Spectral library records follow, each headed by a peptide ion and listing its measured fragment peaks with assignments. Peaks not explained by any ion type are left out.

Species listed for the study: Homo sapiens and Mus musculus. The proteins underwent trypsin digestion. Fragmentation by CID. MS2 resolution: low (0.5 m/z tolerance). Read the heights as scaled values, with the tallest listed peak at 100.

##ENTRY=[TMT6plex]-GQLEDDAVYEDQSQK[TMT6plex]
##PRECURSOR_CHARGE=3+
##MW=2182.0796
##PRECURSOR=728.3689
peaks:
[360.08:4] [y(4)^2]
[376.17:57] [y(1)]
[377.06:8] [y(1) isotope]
[480.01:9] [b(7)^2]
[487.21:5] [y(2)-NH3]
[504.31:40] [y(2)]
[505.26:10] [y(2) isotope]
[529.23:20] [b(8)^2]
[563.70:16] [y(7)^2]
[591.23:33] [y(3)]
[592.17:6] [y(3) isotope]
[611.04:29] [b(9)^2]
[675.43:19] [b(10)^2]
[722.46:24] [precursor-H2O^3]
[796.91:13] [b(12)^2]
[834.26:12] [y(5)]
[835.26:7] [y(5) isotope]
[840.78:100] [b(13)^2]
[945.33:6] [y(6)-H2O]
[958.45:13] [b(7)]
[963.41:10] [y(6)]
[964.37:8] [y(6) isotope]
[1057.48:59] [b(8)]
[1058.56:45] [b(8) isotope]
[1126.38:8] [y(7)]
[1127.45:6] [y(7) isotope]
[1220.43:13] [b(9)]
[1349.37:8] [b(10)]
$$$$
Match confidence: 99%